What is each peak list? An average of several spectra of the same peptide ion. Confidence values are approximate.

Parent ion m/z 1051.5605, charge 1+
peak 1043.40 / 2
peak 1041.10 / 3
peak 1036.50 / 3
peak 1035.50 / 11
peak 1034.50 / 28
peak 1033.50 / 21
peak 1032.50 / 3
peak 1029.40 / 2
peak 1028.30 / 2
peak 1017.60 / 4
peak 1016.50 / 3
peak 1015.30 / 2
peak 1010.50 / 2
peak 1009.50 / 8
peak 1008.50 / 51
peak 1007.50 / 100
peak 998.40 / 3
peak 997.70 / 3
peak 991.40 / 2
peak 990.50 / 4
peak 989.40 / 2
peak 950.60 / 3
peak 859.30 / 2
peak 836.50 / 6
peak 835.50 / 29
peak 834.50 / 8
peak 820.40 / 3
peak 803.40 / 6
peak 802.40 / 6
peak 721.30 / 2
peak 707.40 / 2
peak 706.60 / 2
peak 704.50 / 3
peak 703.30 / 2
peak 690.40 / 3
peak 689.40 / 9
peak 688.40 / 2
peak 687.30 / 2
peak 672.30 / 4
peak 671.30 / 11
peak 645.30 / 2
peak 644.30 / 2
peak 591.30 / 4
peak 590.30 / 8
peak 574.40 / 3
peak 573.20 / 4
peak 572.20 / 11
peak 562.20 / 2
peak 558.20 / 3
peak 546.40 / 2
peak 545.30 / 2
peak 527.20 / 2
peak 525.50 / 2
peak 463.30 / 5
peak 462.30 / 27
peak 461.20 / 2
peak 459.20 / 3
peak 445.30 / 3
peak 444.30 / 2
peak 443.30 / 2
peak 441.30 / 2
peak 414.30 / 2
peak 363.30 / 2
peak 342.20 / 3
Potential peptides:
* TFVLEVMGR (very strong)
Chemical formula: C47H78N12O13S
Calculated monoisotopic mass: 1050.5532 Da
Matched intensity: 28%
Backbone bonds with an ion: 2 of 8
Ion assignments: [(443.30, "b4-H2O+"), (462.30, "y4+"), (463.30, "y4+ iso1"), (572.20, "b5-H2O+"), (573.20, "b5-H2O+ iso1"), (671.30, "b6-H2O+"), (672.30, "b6-H2O+ iso1"), (689.40, "b6+"), (690.40, "b6+ iso1"), (802.40, "b7-H2O+"), (1033.50, "prec-H2O+"), (1034.50, "prec-NH3+")]

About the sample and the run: Sample organism: Rattus norvegicus. Fragmented by CID. Low-resolution MS/MS; allow 0.5 m/z on fragment masses.